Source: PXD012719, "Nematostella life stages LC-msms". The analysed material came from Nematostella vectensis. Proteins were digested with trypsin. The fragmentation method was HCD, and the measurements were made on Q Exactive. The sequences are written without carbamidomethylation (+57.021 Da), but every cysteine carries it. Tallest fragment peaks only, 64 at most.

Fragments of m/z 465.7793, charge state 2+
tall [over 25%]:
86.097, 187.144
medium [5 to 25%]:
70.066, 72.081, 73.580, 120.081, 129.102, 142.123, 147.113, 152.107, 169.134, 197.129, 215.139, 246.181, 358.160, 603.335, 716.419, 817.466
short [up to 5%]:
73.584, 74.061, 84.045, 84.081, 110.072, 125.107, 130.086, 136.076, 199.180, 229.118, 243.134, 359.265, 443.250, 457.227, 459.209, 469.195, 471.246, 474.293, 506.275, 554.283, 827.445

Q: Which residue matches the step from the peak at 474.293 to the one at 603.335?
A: Taking the difference yields 129.042, in agreement with glutamate (E), residue mass 129.043.

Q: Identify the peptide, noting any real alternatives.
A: LTIEDLVK (99%)

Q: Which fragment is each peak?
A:
- imm(V), 72.08
- imm(T), 74.06
- imm(E-H2O), 84.05
- imm(K-NH3), 84.08
- imm(L/I), 86.10
- y1-H2O+, 129.10
- y1-NH3+, 130.09
- y1+, 147.11
- a2+, 187.14
- b2-H2O+, 197.13
- b2+, 215.14
- int DL, 229.12
- int IE, 243.13
- y2+, 246.18
- int IED, 358.16
- y3+, 359.27
- int EDLV, 457.23
- int TIED, 459.21
- int IEDL, 471.25
- y4+, 474.29
- b5-H2O+, 554.28
- y5+, 603.34
- y6+, 716.42
- y7+, 817.47

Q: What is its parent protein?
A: Multifunctional protein CAD (NEMVEDRAFT_v1g189113, A7SF31), residues 1732 to 1739 (not unique: other genes encoding it, 1).

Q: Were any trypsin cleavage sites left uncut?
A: No.

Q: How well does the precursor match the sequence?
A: Against the calculated m/z of 465.7790, the error is +0.8 ppm.

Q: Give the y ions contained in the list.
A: y1, y2, y3, y4, y5, y6 and y7.